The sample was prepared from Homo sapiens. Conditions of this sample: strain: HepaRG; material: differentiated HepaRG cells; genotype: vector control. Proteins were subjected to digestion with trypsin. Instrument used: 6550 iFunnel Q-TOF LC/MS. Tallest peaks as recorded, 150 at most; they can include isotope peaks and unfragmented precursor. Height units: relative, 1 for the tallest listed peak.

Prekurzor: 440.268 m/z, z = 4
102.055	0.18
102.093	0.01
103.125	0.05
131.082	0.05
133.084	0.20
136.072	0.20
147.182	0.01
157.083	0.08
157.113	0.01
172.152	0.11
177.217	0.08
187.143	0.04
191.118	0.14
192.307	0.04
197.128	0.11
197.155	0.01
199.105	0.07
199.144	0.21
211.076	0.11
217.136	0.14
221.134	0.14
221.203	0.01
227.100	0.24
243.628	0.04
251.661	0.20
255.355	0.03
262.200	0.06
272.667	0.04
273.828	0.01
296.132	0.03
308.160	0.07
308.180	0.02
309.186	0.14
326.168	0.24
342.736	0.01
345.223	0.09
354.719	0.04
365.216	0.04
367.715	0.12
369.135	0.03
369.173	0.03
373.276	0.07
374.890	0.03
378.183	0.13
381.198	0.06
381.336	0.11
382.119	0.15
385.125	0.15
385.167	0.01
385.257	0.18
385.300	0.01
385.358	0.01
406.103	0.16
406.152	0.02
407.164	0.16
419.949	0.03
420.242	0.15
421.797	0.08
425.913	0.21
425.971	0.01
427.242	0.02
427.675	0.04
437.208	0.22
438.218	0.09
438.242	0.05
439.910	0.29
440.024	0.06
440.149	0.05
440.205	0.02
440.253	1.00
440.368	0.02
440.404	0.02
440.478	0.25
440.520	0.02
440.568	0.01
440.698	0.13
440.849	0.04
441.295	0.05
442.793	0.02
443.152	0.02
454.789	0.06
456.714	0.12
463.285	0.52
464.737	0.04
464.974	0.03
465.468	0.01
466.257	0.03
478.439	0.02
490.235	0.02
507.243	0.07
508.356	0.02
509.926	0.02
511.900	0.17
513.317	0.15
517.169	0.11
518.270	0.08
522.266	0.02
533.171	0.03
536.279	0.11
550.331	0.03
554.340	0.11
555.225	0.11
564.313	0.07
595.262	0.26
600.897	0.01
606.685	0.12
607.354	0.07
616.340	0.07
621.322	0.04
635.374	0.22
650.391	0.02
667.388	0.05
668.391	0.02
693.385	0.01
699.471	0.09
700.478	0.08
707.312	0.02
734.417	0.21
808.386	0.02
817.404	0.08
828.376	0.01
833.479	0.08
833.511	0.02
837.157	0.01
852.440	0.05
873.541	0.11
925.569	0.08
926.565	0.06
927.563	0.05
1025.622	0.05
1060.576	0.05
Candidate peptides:
  GHEIVVVVPEVNLLLK, probable
Mods: none
Matched intensity: 18%
Bond coverage: 6 of 15
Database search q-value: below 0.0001
Organism: Homo sapiens
Order taken from the database: G1-I4, P9-E10, V11-L13, L14-K16
Assigned peaks:
102.055,imm. E
187.143,y3^2
296.132,a3
367.715,b7^2
373.276,y3
437.208,b4
463.285,y8^2
518.270,b5-H2O
536.279,b5
693.385,b13^2
699.471,y6
700.478,y6 iso1
734.417,b7
833.479,b8
925.569,y8
926.565,y8 iso1
927.563,y8 iso2